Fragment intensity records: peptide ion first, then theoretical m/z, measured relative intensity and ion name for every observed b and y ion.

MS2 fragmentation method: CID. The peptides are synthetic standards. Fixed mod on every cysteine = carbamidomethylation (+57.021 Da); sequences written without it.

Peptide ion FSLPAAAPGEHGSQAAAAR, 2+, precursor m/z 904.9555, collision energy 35
317.193 1 y3
388.230 1 y4
459.267 1 y5
527.755 3 y11(2+)
568.280 1 b12(2+)
576.281 13 y12(2+)
587.319 3 b6
611.796 5 b13(2+)
647.318 4 y14(2+)
658.356 4 b7
674.358 2 y7
682.837 1 y15(2+)
731.379 62 y8
755.409 1 b8
782.381 1 b17(2+)
787.905 13 y17(2+)
812.430 2 b9
831.421 4 y18(2+)
868.438 13 y9
941.473 2 b10
997.481 2 y10
1054.502 4 y11
1078.532 4 b11
1135.553 1 b12
1151.555 100 y12
1222.585 22 b13
1293.629 7 y14
1364.667 3 y15
1461.719 5 y16
1492.718 2 b16
1563.755 1 b17
1634.792 1 b18

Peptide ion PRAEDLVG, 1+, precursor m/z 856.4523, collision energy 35
254.161 3 b2
325.198 2 b3
454.241 14 b4
569.268 100 b5
682.352 15 b6
759.400 3 y7
781.420 25 b7

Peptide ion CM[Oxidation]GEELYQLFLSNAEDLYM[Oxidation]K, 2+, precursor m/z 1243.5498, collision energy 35
457.212 11 y3
494.137 6 b4
570.296 11 y4
623.180 6 b5
673.818 2 y11(2+)
685.323 15 y5
736.264 9 b6
794.390 3 y13(2+)
814.365 12 y6
885.402 26 y7
899.327 14 b7
932.464 5 y15(2+)
996.985 12 y16(2+)
999.445 44 y8
1027.386 19 b8
1086.477 99 y9
1090.017 2 y18(2+)
1140.470 39 b9
1163.535 2 y19(2+)
1199.561 85 y10
1287.538 30 b10
1346.630 100 y11
1400.622 39 b11
1459.714 53 y12
1487.655 14 b12
1587.772 40 y13
1601.697 5 b13
1672.734 7 b14
1750.836 31 y14
1801.777 6 b15
1863.920 9 y15
1916.804 5 b16
1992.962 6 y16

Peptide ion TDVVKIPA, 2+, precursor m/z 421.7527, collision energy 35
187.108 35 y2
217.082 50 b2
300.192 7 y3
313.715 21 y6(2+)
316.150 39 b3
377.229 8 b7(2+)
415.219 1 b4
428.287 19 y4
527.355 87 y5
543.314 4 b5
626.424 100 y6
656.398 41 b6
741.451 3 y7

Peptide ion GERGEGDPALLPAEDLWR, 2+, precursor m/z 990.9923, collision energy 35
474.282 6 y3
529.237 3 b5
589.309 2 y4
701.285 82 b7
886.442 4 y7
897.960 5 y16(2+)
962.482 3 y17(2+)
982.459 3 b10
999.526 1 y8
1095.543 3 b11
1112.610 1 y9
1263.633 1 b13
1280.700 100 y11
1392.675 2 b14
1452.748 3 y13
1507.702 8 b15
1806.866 2 b17

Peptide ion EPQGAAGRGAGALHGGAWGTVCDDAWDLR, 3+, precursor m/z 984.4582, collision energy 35
288.203 23 y2
403.230 5 y3
525.719 3 y8(2+)
554.257 3 b6
568.794 2 b13(2+)
575.253 2 y9(2+)
589.309 5 y4
611.278 2 b7
637.323 13 b14(2+)
654.288 3 y11(2+)
660.346 34 y5
665.834 13 b15(2+)
694.345 10 b16(2+)
729.863 29 b17(2+)
747.328 5 y12(2+)
767.379 6 b8
775.373 27 y6
782.846 3 y13(2+)
811.357 3 y14(2+)
822.903 19 b18(2+)
824.401 2 b9
839.868 8 y15(2+)
851.414 18 b19(2+)
890.400 8 y7
895.438 10 b10
901.938 6 b20(2+)
908.397 48 y16(2+)
951.472 21 b21(2+)
952.460 21 b11
964.939 19 y17(2+)
1000.458 2 y18(2+)
1023.497 8 b12
1028.968 6 y19(2+)
1031.487 5 b22(2+)
1050.431 37 y8
1064.487 2 y20(2+)
1089.001 32 b23(2+)
1092.998 10 y21(2+)
1136.581 24 b13
1146.514 27 b24(2+)
1149.499 21 y9
1171.048 2 y22(2+)
1182.033 8 b25(2+)
1199.559 16 y23(2+)
1235.078 5 y24(2+)
1250.547 19 y10
1270.596 3 y25(2+)
1273.640 13 b14
1275.072 8 b26(2+)
1299.107 26 y26(2+)
1307.568 50 y11
1330.661 3 b15
1332.586 100 b27(2+)
1363.136 3 y27(2+)
1389.128 11 b28(2+)
1458.720 3 b17
1493.648 35 y12
1564.685 6 y13
1621.706 8 y14
1678.728 27 y15

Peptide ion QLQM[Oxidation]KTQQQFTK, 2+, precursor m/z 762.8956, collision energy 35
390.206 50 y6(2+)
395.229 50 y3
523.287 25 y4
642.324 50 y10(2+)
651.346 50 y5
689.843 25 b11(2+)
698.866 75 y11(2+)
746.387 25 b6
779.405 25 y6
880.452 100 y7
1008.547 50 y8
1130.562 25 b9
1155.583 75 y9

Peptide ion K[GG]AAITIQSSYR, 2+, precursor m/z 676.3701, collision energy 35
314.182 23 b2
338.182 4 y2
385.219 31 b3
420.751 2 b7(2+)
425.214 6 y3
427.722 3 y7(2+)
464.267 2 b8(2+)
484.264 3 y8(2+)
498.303 56 b4
507.783 1 b9(2+)
512.246 21 y4
519.783 13 y9(2+)
555.301 4 y10(2+)
589.314 4 b10(2+)
599.351 26 b5
640.305 42 y5
712.435 19 b6
753.389 25 y6
840.494 11 b7
854.437 100 y7
927.526 4 b8
967.521 57 y8
1014.558 3 b9
1038.558 76 y9
1109.595 7 y10
1177.621 4 b10

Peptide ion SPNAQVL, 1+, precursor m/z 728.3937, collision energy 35
299.135 2 b3
359.229 2 y3
370.172 9 b4
498.231 32 b5
544.309 2 y5
597.299 100 b6

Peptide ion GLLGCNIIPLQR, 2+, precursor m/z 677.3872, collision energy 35
303.178 1 y2
501.249 1 b5
507.282 2 y8(2+)
513.314 100 y4
535.792 1 y9(2+)
592.334 7 y10(2+)
626.398 19 y5
728.376 8 b7
739.482 4 y6
841.460 37 b8
853.525 4 y7
1013.556 2 y8
1070.578 4 y9
1179.655 2 b11

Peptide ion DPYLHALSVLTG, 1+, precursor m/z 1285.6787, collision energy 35
626.293 9 b5
697.330 20 b6
797.452 8 y8
810.414 45 b7
897.446 21 b8
910.536 4 y9
996.515 57 b9
1073.599 6 y10
1109.599 100 b10
1170.652 79 y11
1210.647 63 b11

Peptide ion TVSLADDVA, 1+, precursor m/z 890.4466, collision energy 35
401.239 2 b4
472.277 5 b5
490.214 2 y5
587.304 7 b6
603.298 11 y6
690.330 17 y7
702.330 28 b7
801.399 100 b8

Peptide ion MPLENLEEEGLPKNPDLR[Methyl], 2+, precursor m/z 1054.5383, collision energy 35
302.219 13 y2
471.227 2 b4
514.298 11 y4
585.270 2 b5
628.341 11 y5
641.344 1 y11(2+)
698.354 3 b6
705.865 1 y12(2+)
756.436 2 y6
762.407 2 y13(2+)
819.428 6 y14(2+)
827.397 3 b7
853.489 100 y7
883.950 5 y15(2+)
903.933 1 b16(2+)
940.492 7 y16(2+)
956.439 5 b8
960.475 2 b17(2+)
966.573 6 y8
989.018 7 y17(2+)
1023.595 39 y9
1085.482 5 b9
1142.503 6 b10
1152.637 17 y10
1255.588 21 b11
1281.680 14 y11
1410.722 14 y12
1480.735 3 b13
1523.806 4 y13
1594.778 10 b14
1637.849 3 y14
1766.892 3 y15
1806.858 47 b16
1919.942 4 b17